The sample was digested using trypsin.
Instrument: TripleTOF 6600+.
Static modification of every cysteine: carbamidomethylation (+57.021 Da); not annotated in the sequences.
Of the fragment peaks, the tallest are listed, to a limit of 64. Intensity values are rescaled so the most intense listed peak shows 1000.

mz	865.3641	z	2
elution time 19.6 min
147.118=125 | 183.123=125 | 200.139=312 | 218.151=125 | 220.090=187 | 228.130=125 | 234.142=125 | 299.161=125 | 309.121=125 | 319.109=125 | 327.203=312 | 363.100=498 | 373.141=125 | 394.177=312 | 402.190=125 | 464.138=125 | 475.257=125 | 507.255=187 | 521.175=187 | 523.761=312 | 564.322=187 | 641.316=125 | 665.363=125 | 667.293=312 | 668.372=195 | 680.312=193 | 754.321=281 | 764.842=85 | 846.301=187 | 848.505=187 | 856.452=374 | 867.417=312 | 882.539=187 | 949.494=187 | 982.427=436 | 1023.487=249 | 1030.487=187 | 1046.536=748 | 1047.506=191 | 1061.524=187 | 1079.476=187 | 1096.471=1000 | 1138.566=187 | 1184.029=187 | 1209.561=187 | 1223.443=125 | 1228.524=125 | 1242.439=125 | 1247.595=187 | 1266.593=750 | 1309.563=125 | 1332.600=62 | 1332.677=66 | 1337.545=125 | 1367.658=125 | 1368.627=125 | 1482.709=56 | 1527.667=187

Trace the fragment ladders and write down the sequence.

The precursor ion (m/z 865.3641, charge 2+) has a neutral mass of 1728.714 Da.

y ladder, read from the C-terminal end, beginning with water plus a proton (19.018):
y2 234.142: +215.124 = maybe K + S; order not shown
y3 394.177: +160.035 = C(+57.02)
y4 507.255: +113.078 = L/I
y5 667.293: +160.038 = C(+57.02)
y6 754.321: +87.028 = S
y7 867.417: +113.096 = L/I
y8 982.427: +115.010 = D
y9 1096.471: +114.044 = N
y10 1209.561: +113.090 = L/I
y11 1266.593: +57.032 = G
y13 1527.667: +261.074 = maybe C(+57.02) + T, or M(+15.99) + N; order not shown
Remainder from the last y ion to MH+: 202.05 = maybe D + S; order not shown

Series: b; read from: N-terminus; start: a proton (1.007):
b 363.100: +362.093 = an unassigned stretch
b 464.138: +101.038 = T
b 521.175: +57.037 = G

Given the precursor mass, the b ion at 363.100 and the y ion at 1527.667 break bonds that are 160.04 apart: C(+57.02)

From these steps alone: [gap 202.05]CTGLNDLSCLC[gap 215.124]. L stands for leucine or isoleucine, which have the same mass.

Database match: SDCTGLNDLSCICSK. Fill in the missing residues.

202.05 Da is SD, whose residues add up to 202.059.
215.124 Da is SK, whose residues add up to 215.127.
Total: 1728.712 Da calculated, 1728.714 Da from the precursor.

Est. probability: 99%
Fragment annotation:
mz,ion
234.142,y2
394.177,y3
507.255,y4
667.293,y5
754.321,y6
867.417,y7
982.427,y8
1096.471,y9
1209.561,y10
1266.593,y11
1527.667,y13
363.100,b3
464.138,b4
521.175,b5
1223.443,b11
846.301,b8-NH3
319.109,internal CTG